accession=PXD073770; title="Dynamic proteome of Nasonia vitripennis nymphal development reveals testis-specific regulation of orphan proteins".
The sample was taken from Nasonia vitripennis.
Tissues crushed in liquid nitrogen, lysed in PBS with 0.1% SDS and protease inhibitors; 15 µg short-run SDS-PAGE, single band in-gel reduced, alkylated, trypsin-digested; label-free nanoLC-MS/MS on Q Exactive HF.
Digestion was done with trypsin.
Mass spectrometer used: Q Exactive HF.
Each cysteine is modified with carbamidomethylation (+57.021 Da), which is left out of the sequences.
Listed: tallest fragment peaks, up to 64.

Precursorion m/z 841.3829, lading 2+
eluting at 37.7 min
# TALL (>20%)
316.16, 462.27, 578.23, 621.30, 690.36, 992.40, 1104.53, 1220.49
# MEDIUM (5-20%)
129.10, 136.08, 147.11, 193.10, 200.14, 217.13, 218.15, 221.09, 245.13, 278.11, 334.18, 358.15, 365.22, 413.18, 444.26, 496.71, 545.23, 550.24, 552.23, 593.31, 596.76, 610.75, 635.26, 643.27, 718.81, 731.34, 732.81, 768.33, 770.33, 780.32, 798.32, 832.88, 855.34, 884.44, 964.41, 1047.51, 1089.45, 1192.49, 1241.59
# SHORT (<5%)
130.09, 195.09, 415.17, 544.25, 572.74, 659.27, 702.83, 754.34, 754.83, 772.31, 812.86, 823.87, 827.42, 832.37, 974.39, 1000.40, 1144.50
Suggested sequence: GYGYHGYGHPMPFAK (confidence 99%)
PTMs: none
Calculated mass: 1680.7507 Da
Cleavages seen: 14 of 14
From protein: Uncharacterized protein (100118531, A0A7M6UVR8)
Position in protein: 187-201
Organism: Nasonia vitripennis
Neutral mass: 1680.751 Da
Assignments: y(1)-H2O 129.10; y(1)-NH3 130.09; imm Y 136.08; y(1) 147.11; a(2) 193.10; int. HG 195.09; y(2)-H2O 200.14; int. PF-CO 217.13; y(2) 218.15; b(2) 221.09; int. PF 245.13; b(3) 278.11; int. PFA 316.16; int. GYH 358.15; y(3) 365.22; int. GYHG 415.17; y(4)-H2O 444.26; y(4) 462.27; b(9)++ 496.71; y(10)-NH3++ 544.25; b(10)++ 545.23; a(5) 550.24; b(5) 578.23; y(5) 593.31; b(11)++ 610.75; y(11)++ 621.30; b(6) 635.26; b(12)++ 659.27; y(6) 690.36; y(12)++ 702.83; y(13)++ 731.34; b(13)++ 732.81; b(14)++ 768.33; a(7) 770.33; b(7) 798.32; y(14)++ 812.86; y(7) 827.42; parent-H2O++ 832.37; parent-H2O++ isotope 832.88; b(8) 855.34; y(8) 884.44; a(9) 964.41; b(9)-H2O 974.39; b(9) 992.40; y(9) 1047.51; b(10) 1089.45; y(10) 1104.53; a(11) 1192.49; b(11) 1220.49; y(11) 1241.59